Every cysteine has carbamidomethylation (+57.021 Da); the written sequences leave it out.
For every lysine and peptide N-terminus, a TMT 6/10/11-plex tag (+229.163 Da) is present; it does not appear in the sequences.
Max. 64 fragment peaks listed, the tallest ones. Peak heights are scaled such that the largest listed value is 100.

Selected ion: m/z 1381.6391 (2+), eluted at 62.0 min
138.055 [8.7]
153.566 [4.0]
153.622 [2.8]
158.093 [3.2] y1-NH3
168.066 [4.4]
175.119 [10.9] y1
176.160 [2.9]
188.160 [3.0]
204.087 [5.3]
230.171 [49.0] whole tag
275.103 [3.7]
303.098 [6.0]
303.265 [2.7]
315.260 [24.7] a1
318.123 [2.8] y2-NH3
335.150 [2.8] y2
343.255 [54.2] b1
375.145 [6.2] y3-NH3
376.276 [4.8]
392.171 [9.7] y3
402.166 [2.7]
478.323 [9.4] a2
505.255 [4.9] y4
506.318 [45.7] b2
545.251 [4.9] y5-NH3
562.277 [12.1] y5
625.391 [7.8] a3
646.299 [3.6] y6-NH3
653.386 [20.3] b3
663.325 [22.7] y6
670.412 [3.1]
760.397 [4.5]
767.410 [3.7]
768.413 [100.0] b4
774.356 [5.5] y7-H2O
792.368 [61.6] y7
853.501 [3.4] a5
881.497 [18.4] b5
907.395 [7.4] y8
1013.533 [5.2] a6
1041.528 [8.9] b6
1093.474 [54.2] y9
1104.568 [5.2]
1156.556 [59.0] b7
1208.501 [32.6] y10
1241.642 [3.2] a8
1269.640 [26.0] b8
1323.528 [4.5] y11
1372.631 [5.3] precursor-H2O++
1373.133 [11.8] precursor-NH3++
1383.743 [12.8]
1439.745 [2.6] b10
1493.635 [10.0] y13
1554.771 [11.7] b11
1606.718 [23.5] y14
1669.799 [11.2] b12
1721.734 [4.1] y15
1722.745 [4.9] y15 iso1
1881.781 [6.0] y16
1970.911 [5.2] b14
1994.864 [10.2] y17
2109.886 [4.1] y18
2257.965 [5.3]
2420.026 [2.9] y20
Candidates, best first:
#1 LYFDLCDLIGDDWDETGLGCR (confidence 99%)
Modified residues: only the fixed ones; Theoretical neutral mass: 2761.2567 Da; Explained intensity: 90%; Bonds covered: 19 of 20

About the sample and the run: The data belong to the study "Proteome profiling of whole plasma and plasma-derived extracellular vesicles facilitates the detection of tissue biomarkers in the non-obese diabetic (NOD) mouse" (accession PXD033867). Organism: Mus musculus. Plasma from pre-diabetic NOD mice (a type 1 diabetes model) was profiled as whole depleted plasma and as plasma-derived extracellular vesicle fractions. The aim was to test whether parallel analysis increases proteome depth and helps find tissue-enriched proteins. Plasma depleted of albumin, transferrin and IgG, TMT 10-plex labelled, peptides fractionated by HiRIEF (IPG 3-10), then LC-MS/MS on Q Exactive HF. The sample: strain: NOD; fraction: HiRIEF fraction 01. Proteolysis was carried out with trypsin. Fragment spectra were generated by HCD and measured on Q Exactive HF.